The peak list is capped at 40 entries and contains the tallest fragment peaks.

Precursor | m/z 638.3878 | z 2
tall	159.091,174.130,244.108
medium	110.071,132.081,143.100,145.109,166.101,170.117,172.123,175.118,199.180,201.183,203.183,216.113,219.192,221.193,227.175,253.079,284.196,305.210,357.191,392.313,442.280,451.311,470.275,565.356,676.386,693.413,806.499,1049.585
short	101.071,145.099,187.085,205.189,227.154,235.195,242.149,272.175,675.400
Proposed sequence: LLGWIQNK[iTRAQ8plex]
Probability correct: 99%
Elemental formula: C53[13C]7H98N15[15N]O14
Theoretical neutral mass: 1274.7654 Da
Mass error: -3.4 ppm
Matched intensity: 46%
Bond coverage: 6 of 7
Measured neutral mass: 1274.761 Da
Annotated peaks:
101.071,imm(Q)
159.091,imm(W)
199.180,a2
227.175,b2
284.196,b3
305.210,tag ion
357.191,int LGW
442.280,a4
451.311,y1
470.275,b4
565.356,y2
675.400,y3-H2O
676.386,y3-NH3
693.413,y3
806.499,y4
1049.585,y6

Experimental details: Peptides were produced with trypsin as the protease. The instrument in this experiment was Q Exactive.